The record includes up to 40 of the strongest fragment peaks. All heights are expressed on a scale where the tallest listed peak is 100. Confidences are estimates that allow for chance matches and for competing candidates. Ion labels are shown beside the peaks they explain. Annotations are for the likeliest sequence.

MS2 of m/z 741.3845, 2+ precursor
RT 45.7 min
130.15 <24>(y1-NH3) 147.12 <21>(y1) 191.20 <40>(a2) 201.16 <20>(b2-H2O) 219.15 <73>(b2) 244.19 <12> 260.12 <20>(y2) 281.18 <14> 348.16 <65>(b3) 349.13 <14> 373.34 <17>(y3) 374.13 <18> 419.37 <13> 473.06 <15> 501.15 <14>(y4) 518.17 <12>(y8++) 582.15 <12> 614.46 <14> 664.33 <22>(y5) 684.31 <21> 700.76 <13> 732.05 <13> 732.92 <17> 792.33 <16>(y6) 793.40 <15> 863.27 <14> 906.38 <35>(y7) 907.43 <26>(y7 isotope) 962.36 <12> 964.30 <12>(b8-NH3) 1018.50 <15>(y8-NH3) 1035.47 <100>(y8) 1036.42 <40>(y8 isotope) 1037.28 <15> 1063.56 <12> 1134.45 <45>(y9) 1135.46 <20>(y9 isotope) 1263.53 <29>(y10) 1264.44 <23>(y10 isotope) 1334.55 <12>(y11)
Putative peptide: FAEVENQYQLLK (confidence 99%)
Modified residues: none; Elemental formula: C68H104N16O21; Precursor mass error: -1.2 ppm; Bonds covered: 11 of 11; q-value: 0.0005; From protein: IKBKB interacting protein (IKBIP, A0A8D1S598); Organism: Sus scrofa; Precursor neutral mass: 1480.754 Da; Order not shown by the fragments: none

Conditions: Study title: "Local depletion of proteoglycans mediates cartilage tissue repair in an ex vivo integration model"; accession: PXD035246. The sample is from Sus scrofa domesticus. The sample: material: articular cartilage explant; medium: SILAC DMEM with 10% dialyzed FBS, heavy arginine and lysine. The peptides result from digestion with trypsin. Spectra from Orbitrap Fusion Lumos, fragmentation method HCD. Fragment masses are of low resolution, good to about 0.5 m/z.